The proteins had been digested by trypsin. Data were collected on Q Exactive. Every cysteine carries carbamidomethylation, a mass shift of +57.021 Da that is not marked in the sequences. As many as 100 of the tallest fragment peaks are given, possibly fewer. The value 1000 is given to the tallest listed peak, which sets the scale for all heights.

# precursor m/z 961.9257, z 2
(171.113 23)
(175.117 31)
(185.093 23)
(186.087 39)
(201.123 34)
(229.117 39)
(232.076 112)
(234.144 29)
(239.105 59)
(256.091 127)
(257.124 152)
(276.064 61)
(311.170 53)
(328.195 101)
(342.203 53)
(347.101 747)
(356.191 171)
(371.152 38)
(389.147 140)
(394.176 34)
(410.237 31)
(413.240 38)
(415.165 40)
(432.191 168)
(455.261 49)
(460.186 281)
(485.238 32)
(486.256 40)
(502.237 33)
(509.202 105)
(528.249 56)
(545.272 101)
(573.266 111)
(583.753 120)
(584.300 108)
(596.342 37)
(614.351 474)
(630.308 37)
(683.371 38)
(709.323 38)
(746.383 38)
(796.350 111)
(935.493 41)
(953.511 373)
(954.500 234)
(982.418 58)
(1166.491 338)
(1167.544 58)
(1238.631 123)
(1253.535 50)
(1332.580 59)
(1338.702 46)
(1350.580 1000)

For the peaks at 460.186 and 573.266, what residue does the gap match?
The spacing of 113.080 matches leucine or isoleucine (L/I), whose residue mass is 113.084.

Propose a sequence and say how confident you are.
ACDLLPSPSGESTVDCSK (confident, 99%)

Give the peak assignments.
185.09 → internal PS
201.12 → internal TV
229.12 → internal DL
232.08 → b2
234.14 → y2
276.06 → internal CD
342.20 → internal DLL
347.10 → b3
389.15 → internal CDL
394.18 → y3
432.19 → a4
460.19 → b4
509.20 → y4
545.27 → a5
573.27 → b5
583.75 → y11^2+
709.32 → y6
796.35 → y7
982.42 → y9
1166.49 → y11
1253.54 → y12
1332.58 → y13-H2O
1350.58 → y13

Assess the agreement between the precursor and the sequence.
The m/z should be 961.9271 in theory, so the error is -1.5 ppm.

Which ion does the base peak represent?
The ion observed at m/z 1350.580 is y13. It represents the last 13 residues (PSPSGESTVDCSK), charge 1+.